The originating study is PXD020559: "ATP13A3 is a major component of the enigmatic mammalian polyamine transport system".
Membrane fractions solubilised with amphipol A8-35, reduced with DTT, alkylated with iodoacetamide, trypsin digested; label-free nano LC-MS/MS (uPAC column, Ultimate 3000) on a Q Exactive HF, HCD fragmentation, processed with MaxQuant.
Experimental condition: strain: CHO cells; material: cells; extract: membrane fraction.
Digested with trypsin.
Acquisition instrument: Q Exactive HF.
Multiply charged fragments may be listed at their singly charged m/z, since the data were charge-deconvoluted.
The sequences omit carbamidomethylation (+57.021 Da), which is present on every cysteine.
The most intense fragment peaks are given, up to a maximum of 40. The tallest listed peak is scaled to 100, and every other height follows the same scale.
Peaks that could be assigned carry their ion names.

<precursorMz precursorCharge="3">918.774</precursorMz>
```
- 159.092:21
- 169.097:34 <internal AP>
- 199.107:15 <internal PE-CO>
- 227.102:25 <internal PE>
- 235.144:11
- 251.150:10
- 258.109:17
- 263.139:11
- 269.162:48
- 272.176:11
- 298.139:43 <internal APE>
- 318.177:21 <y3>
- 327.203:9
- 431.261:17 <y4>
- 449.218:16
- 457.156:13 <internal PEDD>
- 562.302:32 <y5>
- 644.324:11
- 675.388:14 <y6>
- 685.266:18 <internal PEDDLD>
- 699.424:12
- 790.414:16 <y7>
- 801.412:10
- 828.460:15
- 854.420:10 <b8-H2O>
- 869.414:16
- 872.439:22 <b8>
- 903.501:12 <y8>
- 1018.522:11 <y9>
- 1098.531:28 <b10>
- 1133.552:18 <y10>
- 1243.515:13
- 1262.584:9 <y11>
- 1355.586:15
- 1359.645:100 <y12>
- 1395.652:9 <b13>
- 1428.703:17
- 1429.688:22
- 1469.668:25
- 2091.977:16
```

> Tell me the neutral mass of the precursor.
2753.300 Da, calculated as (m/z − 1.00728) × 3.

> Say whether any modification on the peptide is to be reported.
No reportable modification.

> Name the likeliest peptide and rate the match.
DLKIESDAPEPAEPEDDLDIMLGNK, probability 99%

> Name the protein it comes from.
Eukaryotic translation initiation factor 2 subunit 2 (Eif2s2, A0A8C2QCM5), residues 102 to 126.